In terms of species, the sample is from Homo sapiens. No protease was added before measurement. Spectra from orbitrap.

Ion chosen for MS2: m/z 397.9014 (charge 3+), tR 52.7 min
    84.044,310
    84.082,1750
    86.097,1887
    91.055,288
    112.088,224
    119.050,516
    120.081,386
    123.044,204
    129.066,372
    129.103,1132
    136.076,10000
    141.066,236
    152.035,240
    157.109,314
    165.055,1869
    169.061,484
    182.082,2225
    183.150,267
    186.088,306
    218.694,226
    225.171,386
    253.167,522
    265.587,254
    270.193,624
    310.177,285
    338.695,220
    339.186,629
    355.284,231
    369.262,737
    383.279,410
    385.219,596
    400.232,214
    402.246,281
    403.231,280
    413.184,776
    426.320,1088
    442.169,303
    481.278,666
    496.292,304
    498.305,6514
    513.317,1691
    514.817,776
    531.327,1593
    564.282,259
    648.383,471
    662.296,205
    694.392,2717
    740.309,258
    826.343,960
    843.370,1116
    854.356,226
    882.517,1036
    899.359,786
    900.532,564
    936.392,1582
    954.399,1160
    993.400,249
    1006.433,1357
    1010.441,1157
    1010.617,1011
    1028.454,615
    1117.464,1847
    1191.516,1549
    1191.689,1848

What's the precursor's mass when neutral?
The m/z less the proton mass (1.00728), all multiplied by 3, is 1190.682 Da.

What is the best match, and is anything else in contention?
1) RLLDLRDKY [99%]

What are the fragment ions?
84.08 is imm. K-NH3, 86.10 is imm. L/I, 112.09 is imm. R-NH3, 136.08 is imm. Y, 182.08 is y1, 253.17 is b2-NH3, 270.19 is b2, 310.18 is y2, 338.70 is y5-H2O^2, 339.19 is y5-NH3^2, 355.28 is a3, 383.28 is b3, 385.22 is internal DLR, 400.23 is internal RDK, 481.28 is b4-NH3, 498.31 is b4, 513.32 is internal LRDK, 564.28 is y4-NH3, 694.39 is y5, 882.52 is b7, 1010.62 is b8, 1191.69 is p

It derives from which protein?
Tetratricopeptide repeat protein 27 (TTC27, Q6P3X3), residues 654 to 662.